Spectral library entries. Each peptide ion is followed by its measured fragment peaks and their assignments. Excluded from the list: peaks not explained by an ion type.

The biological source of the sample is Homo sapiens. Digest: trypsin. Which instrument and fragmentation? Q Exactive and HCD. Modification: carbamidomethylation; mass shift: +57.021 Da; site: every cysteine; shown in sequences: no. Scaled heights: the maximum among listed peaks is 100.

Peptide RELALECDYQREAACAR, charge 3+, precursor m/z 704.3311
101.071  12% [imm(Q)]
112.087  8% [imm(R-NH3)]
133.042  9% [imm(C(cam))]
136.075  13% [imm(Y)]
157.108  5% [y1-H2O]
158.092  6% [y1-NH3]
175.119  31% [y1]
272.122  9% [internal-EAA]
470.271  6% [b4]
548.255  8% [y5]
562.765  100% [y9++]
583.353  4% [b5]
677.299  12% [y6]
698.650  62% [precursor-NH3+++]
700.293  18% [y11++]
712.395  12% [b6]
816.373  10% [y7-NH3]
853.401  14% [b14++]
856.873  9% [y14++]
913.415  15% [y15++]
933.404  10% [b15++]
968.928  10% [b16++]
970.421  9% [b8-NH3]
977.939  24% [y16++]
987.454  50% [b8]
1150.510  4% [b9]
Posterior probability: 99%

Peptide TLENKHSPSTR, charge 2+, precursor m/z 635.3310
102.055  1% [imm(E)]
110.071  2% [imm(H)]
175.119  10% [y1]
187.144  42% [a2]
215.139  23% [b2]
216.097  2% [internal-EN-CO]
226.082  2% [internal-EN-H2O]
243.145  12% [internal-NK]
244.093  4% [internal-EN]
326.170  1% [b3-H2O]
333.668  2% [y6-H2O++]
342.674  6% [y6++]
344.181  8% [b3]
354.177  4% [internal-ENK-H2O]
362.193  1% [b6++]
363.198  2% [y3]
372.187  3% [internal-ENK]
406.721  5% [y7++]
443.225  2% [y4-NH3]
454.737  2% [y8-H2O++]
455.228  3% [y8-NH3++]
458.223  5% [b4]
460.250  30% [y4]
463.743  18% [y8++]
519.259  15% [y9-H2O++]
528.264  19% [y9++]
530.257  2% [y5-NH3]
547.282  60% [y5]
569.292  3% [b5-NH3]
576.296  2% [y10-NH3++]
584.806  8% [y10++]
586.318  4% [b5]
626.325  20% [precursor-H2O++]
626.817  33% [precursor-NH3++]
666.330  7% [y6-H2O]
667.316  3% [y6-NH3]
684.340  100% [y6]
705.366  24% [b6-H2O]
782.417  1% [a7]
793.386  2% [b7-NH3]
810.409  9% [b7]
812.435  18% [y7]
909.453  2% [y8-NH3]
926.478  22% [y8]
1037.510  3% [y9-H2O]
1038.500  4% [y9-NH3]
1055.520  29% [y9]
Posterior probability: 99%